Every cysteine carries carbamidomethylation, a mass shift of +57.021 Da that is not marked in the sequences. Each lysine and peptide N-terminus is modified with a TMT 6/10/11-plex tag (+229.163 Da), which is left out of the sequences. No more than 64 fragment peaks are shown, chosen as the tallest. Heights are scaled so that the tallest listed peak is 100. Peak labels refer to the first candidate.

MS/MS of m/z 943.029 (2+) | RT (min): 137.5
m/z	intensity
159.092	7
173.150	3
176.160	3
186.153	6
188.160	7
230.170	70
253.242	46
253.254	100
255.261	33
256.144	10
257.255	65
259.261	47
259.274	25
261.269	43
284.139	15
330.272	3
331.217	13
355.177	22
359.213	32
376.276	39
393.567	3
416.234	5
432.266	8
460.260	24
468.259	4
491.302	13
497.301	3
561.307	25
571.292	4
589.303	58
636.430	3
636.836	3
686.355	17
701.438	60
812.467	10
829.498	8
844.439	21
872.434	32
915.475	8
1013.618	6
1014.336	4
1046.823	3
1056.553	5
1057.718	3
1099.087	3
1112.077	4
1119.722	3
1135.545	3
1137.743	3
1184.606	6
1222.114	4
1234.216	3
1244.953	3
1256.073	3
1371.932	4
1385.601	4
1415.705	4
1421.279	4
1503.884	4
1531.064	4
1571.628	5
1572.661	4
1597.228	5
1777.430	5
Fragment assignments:
mz,ion
376.276,y1+
491.302,y2+
701.438,y4+
829.498,y5+
1013.618,y7+
359.213,b1+
460.260,b2+
589.303,b3+
686.355,b4+
872.434,b5+
1056.553,b7+
1184.606,b8+
812.467,y5-NH3+
571.292,b3-H2O+
331.217,a1+
432.266,a2+
561.307,a3+
844.439,a5+
355.177,PWA internal
468.259,PWAI internal
159.092,immonium W
230.170,whole tag
Ranking:
- ETEPWAIQPLDK 0.99
Monoisotopic mass: 1884.0399 Da; Share of listed intensity explained: 48%; Backbone bonds with an ion: 9 of 11; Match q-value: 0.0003; Source protein: Aspartyl aminopeptidase (MGAL_10B022580, A0A8B6CUP0); Location: 56-67

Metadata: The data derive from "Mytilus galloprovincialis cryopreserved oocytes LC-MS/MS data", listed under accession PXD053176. Sample origin: Mytilus galloprovincialis. Experimental condition: material: oocytes; multiplexed conditions: seawater control, DMSO 1.5 M, ethylene glycol 1.5 M, each cryoprotectant with flash freezing or monitored slow freezing; fraction: 4. Protease used: trypsin. The measurements were made on LTQ Orbitrap Elite.